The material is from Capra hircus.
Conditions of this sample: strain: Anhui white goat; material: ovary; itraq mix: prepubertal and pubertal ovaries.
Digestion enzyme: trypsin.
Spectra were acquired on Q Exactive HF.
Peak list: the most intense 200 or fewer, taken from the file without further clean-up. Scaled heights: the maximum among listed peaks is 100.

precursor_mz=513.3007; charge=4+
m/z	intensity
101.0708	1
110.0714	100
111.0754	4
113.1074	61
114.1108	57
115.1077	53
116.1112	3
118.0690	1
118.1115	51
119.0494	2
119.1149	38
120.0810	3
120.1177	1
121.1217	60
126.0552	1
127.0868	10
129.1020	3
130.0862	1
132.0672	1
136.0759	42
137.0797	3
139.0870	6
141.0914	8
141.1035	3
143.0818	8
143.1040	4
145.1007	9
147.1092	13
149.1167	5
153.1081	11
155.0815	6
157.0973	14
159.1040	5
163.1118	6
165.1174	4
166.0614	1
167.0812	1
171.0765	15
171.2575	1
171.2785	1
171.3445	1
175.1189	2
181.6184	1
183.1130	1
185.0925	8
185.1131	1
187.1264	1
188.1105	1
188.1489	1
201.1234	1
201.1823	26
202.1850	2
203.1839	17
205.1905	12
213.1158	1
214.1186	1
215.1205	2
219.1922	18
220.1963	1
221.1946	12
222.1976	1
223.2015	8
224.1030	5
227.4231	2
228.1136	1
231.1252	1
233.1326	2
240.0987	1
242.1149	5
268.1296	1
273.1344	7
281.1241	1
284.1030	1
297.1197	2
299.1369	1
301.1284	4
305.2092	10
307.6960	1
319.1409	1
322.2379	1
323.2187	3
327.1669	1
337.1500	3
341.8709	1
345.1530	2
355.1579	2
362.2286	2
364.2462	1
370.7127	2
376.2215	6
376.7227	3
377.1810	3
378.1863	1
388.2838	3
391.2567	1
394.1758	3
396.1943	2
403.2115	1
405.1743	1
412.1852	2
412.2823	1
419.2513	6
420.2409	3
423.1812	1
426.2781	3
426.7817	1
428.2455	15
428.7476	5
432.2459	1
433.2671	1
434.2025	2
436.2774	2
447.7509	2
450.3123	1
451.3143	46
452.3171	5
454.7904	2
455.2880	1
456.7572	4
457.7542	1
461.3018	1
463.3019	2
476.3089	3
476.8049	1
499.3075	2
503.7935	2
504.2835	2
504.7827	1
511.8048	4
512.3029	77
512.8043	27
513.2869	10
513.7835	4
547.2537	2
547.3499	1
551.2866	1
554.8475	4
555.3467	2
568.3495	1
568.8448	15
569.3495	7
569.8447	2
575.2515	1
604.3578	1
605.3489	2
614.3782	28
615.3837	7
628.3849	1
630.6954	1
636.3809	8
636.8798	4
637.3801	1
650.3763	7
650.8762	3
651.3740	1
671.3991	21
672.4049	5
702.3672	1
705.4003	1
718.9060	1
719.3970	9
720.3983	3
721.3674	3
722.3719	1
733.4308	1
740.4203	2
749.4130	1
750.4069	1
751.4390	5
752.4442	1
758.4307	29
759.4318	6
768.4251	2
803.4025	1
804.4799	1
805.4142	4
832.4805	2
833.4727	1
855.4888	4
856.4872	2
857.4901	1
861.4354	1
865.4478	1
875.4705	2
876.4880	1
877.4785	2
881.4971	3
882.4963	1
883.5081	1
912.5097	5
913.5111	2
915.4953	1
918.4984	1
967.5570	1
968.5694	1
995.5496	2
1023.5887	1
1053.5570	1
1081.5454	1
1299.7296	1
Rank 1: (itraq8)-NK(itraq8)GDLYHYK(itraq8) 0.99
Modified residues: an iTRAQ 8-plex tag on the N-terminus, an iTRAQ 8-plex tag on K2 and an iTRAQ 8-plex tag on K9
Elemental formula: C73[13C]21H148N23[15N]3O24
Calculated mass: 2049.1775 Da
Precursor error: -1.9 ppm
Backbone bonds with an ion: 8 of 8
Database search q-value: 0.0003
Neutral mass: 2049.174 Da
Labelled peaks:
| m/z | ion |
|---|---|
| 451.31 | y1 |
| 614.38 | y2 |
| 307.70 | y2^2 |
| 751.44 | y3 |
| 376.22 | y3^2 |
| 457.75 | y4^2 |
| 419.25 | b1 |
| 426.28 | b2^2 |
| 454.79 | b3^2 |
| 1023.59 | b4 |
| 568.84 | b5^2 |
| 1299.73 | b6 |
| 650.38 | b6^2 |
| 718.91 | b7^2 |
| 733.43 | y3-H2O |
| 503.79 | b4-NH3^2 |
| 391.26 | a1 |
| 605.35 | internal K(itraq8)GD |
| 110.07 | immonium H |
| 136.08 | immonium Y |
| 305.21 | cleaved tag |
| 113.11 | tag reporter |
| 114.11 | tag reporter |
| 115.11 | tag reporter |
| 116.11 | tag reporter |
| 118.11 | tag reporter |
| 119.11 | tag reporter |
| 120.12 | tag reporter |
| 121.12 | tag reporter |
| 111.08 | immonium H isotope |
| 137.08 | immonium Y isotope |
| 376.72 | y3^2 isotope |
| 426.78 | b2^2 isotope |
| 452.32 | y1 isotope |
| 455.29 | b3^2 isotope |
| 569.35 | b5^2 isotope |
| 615.38 | y2 isotope |
| 650.88 | b6^2 isotope |
| 651.37 | b6^2 2nd isotope |
| 752.44 | y3 isotope |